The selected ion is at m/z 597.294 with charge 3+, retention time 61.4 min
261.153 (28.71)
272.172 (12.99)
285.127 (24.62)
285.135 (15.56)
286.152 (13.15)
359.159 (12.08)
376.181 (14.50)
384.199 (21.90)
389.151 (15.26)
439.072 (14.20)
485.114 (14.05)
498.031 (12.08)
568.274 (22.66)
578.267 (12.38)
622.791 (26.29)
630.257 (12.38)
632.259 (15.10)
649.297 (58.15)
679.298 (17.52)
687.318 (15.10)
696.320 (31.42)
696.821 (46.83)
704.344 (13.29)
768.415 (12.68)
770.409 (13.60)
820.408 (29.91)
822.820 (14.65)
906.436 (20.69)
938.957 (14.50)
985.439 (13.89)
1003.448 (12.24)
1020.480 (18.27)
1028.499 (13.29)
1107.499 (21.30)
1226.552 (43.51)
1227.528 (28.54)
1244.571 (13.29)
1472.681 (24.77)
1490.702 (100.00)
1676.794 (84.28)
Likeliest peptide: IWVFHSNSGLC(+57.02)LDNK
Posterior probability: 99%
Calculated mass: 1788.8617 Da; Cleavages seen: 11 of 14; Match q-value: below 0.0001
Interpreted peaks:
m/z 261.153: y2
m/z 272.172: a2
m/z 285.135: int(FH)
m/z 359.159: y3-NH3
m/z 376.181: y3
m/z 389.151: int(C(+57.02)LD)
m/z 622.791: y11^2
m/z 632.259: y5-NH3
m/z 649.297: y5
m/z 687.318: y12-H2O^2
m/z 696.320: y12^2
m/z 696.821: y12^2 iso1
m/z 770.409: b6
m/z 906.436: y8
m/z 1003.448: y9-NH3
m/z 1020.480: y9
m/z 1028.499: b9
m/z 1107.499: y10
m/z 1226.552: y11-H2O
m/z 1227.528: y11-NH3
m/z 1244.571: y11
m/z 1472.681: y13-H2O
m/z 1490.702: y13
m/z 1676.794: y14

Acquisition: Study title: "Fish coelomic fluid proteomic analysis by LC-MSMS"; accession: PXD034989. Cleavage enzyme: trypsin. Data acquired on timsTOF Pro.